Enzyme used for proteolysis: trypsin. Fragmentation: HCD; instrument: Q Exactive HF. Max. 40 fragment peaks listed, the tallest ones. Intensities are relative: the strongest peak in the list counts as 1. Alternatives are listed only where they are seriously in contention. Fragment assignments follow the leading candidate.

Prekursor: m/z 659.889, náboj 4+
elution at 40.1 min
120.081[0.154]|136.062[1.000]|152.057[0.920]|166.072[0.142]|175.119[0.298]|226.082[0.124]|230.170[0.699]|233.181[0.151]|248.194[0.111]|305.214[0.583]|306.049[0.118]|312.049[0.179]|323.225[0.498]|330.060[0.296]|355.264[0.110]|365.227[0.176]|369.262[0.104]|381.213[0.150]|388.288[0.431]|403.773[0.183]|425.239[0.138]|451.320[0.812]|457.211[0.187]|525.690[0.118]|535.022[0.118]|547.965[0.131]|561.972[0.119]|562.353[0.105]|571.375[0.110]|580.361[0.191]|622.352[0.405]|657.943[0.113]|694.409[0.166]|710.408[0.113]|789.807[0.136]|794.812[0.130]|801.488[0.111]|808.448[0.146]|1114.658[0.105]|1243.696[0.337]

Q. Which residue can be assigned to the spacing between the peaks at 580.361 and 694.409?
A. A difference of 114.048 is observed; it matches asparagine (N), residue mass 114.043.

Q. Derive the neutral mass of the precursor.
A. That works out to 2635.527 Da: (m/z − 1.00728) × 4.

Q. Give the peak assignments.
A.
451.320,y_1
580.361,y_2
694.409,y_3
808.448,y_4
1243.696,y_8
622.352,y_8^2+
369.262,b_1^2+
562.353,y_2-H2O
403.773,b_2-H3PO4^2+
305.214,whole tag

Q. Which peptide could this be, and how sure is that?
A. [+304.2071]-K[+304.2071]S[+79.9663]GK[+304.2071]PPLQNNEK[+304.2071] (prob. 99%)

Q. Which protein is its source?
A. ATP-binding cassette sub-family D member 3 (Abcd3, P55096), residues 39 to 50.

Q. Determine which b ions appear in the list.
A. b1.